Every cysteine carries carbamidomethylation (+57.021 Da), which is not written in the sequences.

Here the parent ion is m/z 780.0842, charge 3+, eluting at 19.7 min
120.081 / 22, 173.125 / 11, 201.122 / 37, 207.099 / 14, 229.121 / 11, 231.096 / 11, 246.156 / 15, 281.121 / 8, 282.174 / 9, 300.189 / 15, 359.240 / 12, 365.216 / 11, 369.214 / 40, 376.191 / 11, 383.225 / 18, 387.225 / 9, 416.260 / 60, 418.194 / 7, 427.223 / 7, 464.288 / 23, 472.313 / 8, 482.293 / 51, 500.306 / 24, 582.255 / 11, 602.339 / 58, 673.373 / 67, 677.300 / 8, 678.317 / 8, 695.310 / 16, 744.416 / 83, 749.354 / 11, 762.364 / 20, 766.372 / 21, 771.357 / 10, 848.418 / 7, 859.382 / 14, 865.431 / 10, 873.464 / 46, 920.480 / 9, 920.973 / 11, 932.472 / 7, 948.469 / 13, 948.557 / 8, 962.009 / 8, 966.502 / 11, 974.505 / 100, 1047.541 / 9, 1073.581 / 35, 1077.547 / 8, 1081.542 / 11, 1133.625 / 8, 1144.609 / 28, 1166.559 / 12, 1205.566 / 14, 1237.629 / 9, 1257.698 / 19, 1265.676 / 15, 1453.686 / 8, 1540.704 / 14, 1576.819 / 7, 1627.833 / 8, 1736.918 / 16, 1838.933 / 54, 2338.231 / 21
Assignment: TVVSIPNGPSELAVTEAAWGLAR
Posterior probability: 99%
Could also be: none
Explained intensity: 67% | Backbone bonds with an ion: 16 of 22 | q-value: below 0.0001 | Neutral mass: 2337.231 Da | Stretches of unproven order: T1-V2, P6-N7, G8-E11, A22-R23
Peak labels:
201.12	b2
231.10	int. TE
246.16	y2
300.19	b3
359.24	y3
369.21	b4-H2O
387.23	b4
416.26	y4
472.31	a5
482.29	b5-H2O
500.31	b5
582.26	int. PNGPSE
602.34	y5
673.37	y6
744.42	y7
873.46	y8
974.51	y9
1073.58	y10
1081.54	b11
1144.61	y11
1257.70	y12
1265.68	b13
1576.82	b16-H2O
1627.83	y16
1736.92	b18
1838.93	y18
2338.23	precursor

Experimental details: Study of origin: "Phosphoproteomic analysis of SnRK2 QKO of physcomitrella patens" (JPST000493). Phosphopeptide analysis by LC-MS/MS on a TripleTOF 5600; identification with Mascot and label-free quantification with Skyline. Sample details: organism: Physcomitrella patens. The proteins underwent trypsin digestion. Spectra from TripleTOF 5600.